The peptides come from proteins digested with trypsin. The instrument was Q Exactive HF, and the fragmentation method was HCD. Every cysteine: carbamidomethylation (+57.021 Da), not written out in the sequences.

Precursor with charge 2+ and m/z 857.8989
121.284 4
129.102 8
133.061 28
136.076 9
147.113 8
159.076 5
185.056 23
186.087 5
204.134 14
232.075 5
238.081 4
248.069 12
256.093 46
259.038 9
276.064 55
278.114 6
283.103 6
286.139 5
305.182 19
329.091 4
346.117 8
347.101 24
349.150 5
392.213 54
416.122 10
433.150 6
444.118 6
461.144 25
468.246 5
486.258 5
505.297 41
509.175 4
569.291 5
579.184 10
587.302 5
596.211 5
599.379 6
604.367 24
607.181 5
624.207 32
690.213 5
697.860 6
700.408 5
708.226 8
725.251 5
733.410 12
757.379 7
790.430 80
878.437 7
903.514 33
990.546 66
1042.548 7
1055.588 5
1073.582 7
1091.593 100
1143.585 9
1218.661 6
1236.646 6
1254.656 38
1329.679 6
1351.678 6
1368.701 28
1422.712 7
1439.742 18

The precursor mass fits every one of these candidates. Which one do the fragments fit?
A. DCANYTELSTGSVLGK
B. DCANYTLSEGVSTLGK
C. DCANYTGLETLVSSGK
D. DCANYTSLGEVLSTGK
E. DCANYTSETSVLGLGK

DCANYTSLGEVLSTGK, candidate D. Ion types: b and y; matched: 12 for A, 15 for B, 12 for C, 19 for D and 13 for E.

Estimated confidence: 0.99
Fragment matches: 129.102 is y1-H2O, 136.076 is Y immonium, 147.113 is y1, 159.076 is int. TG, 186.087 is int. AN, 204.134 is y2, 232.075 is int. CA, 248.069 is a2, 276.064 is b2, 278.114 is int. NY, 286.139 is int. GEV, 305.182 is y3, 329.091 is b3-H2O, 346.117 is int. CAN, 347.101 is b3, 349.150 is int. ANY, 392.213 is y4, 433.150 is a4, 444.118 is b4-NH3, 461.144 is b4, 505.297 is y5, 596.211 is a5, 604.367 is y6, 607.181 is b5-NH3, 624.207 is b5, 708.226 is b6-NH3, 725.251 is b6, 733.410 is y7, 790.430 is y8, 903.514 is y9, 990.546 is y10, 1073.582 is y11-H2O, 1091.593 is y11, 1236.646 is y12-H2O, 1254.656 is y12, 1351.678 is y13-NH3, 1368.701 is y13, 1422.712 is y14-NH3, 1439.742 is y14